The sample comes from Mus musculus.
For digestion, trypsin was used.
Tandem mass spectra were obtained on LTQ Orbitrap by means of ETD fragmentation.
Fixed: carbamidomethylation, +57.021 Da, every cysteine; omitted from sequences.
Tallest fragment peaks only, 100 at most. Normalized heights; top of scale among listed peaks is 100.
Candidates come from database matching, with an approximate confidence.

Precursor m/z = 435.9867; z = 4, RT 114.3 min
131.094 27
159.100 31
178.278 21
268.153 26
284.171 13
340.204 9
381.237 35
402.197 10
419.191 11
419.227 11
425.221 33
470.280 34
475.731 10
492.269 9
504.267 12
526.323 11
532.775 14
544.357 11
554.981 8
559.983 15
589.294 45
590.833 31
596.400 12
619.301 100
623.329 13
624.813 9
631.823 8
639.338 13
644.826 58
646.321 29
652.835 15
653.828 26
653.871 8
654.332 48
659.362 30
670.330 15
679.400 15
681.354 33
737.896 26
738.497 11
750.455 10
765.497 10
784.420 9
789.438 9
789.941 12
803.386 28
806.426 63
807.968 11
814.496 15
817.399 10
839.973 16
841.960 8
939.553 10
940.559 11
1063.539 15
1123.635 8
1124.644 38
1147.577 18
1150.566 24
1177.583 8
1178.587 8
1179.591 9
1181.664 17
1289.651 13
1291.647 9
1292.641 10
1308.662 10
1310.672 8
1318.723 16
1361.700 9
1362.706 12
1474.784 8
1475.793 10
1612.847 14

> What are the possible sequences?
M(+15.99)LFHGSPFINAIIHK (99%)

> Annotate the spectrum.
131.094 z1 | 268.153 z2 | 284.171 y2 | 340.204 z6++ | 381.237 z3 | 402.197 c7++ | 425.221 c3 | 470.280 z8++ | 475.731 c8++ | 589.294 c10++ | 590.833 z11++ | 619.301 c5 | 624.813 c11++ | 659.362 z12++ | 679.400 z6 | 681.354 c12++ | 737.896 c13++ | 789.438 z14++ | 789.941 z14++ 13C | 803.386 c7 | 806.426 c14++ | 939.553 z8 | 940.559 z8+H | 1063.539 c9 | 1123.635 z10 | 1124.644 z10+H | 1177.583 c10 | 1178.587 c10 13C | 1179.591 c10 13C2 | 1181.664 z11+H | 1318.723 z12+H | 1361.700 c12 | 1362.706 c12 13C | 1474.784 c13 | 1475.793 c13 13C

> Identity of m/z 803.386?
The ion c7 gives the peak at m/z 803.386; it corresponds to the first 7 residues (MLFHGSP), charge 1+.

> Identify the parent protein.
Poly [ADP-ribose] polymerase tankyrase-1 (Tnks, Q6PFX9), residues 1174 to 1188.

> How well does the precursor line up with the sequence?
theoretical_mz=435.9868; error=-0.3 ppm.

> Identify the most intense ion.
Peak at m/z 619.301, assigned c5: the first 5 residues (MLFHG), charge 1+.